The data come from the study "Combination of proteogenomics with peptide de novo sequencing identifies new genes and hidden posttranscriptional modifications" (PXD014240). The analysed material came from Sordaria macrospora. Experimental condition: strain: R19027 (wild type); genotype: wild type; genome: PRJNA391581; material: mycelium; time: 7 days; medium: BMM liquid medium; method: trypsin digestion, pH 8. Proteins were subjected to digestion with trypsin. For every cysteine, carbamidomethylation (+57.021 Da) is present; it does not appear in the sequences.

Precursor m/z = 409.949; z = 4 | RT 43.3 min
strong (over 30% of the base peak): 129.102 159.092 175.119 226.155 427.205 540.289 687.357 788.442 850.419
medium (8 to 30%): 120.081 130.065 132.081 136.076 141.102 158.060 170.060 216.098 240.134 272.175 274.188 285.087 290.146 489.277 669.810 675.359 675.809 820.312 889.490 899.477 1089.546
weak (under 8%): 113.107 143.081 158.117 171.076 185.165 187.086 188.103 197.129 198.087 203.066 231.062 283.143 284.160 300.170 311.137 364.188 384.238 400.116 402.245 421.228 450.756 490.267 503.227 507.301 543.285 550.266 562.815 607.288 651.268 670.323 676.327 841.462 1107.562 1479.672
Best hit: LWDDEKYFIHDR
Reliability: near certain, 98%
Formula: C76H105N19O22; Taxon: Sordaria macrospora; Measured neutral mass: 1635.767 Da; Stretches of unproven order: L1-W2, E5-K6
Fragment annotation: 120.081 Imm-F | 136.076 Imm-Y | 159.092 Imm-W | 175.119 y1 | 203.066 internal DD-CO | 231.062 internal DD | 272.175 a2 | 283.143 internal YF-CO | 290.146 y2 | 300.170 b2 | 311.137 internal YF | 427.205 y3 | 540.289 y4 | 687.357 y5 | 850.419 y6 | 1089.546 y8-H2O | 1107.562 y8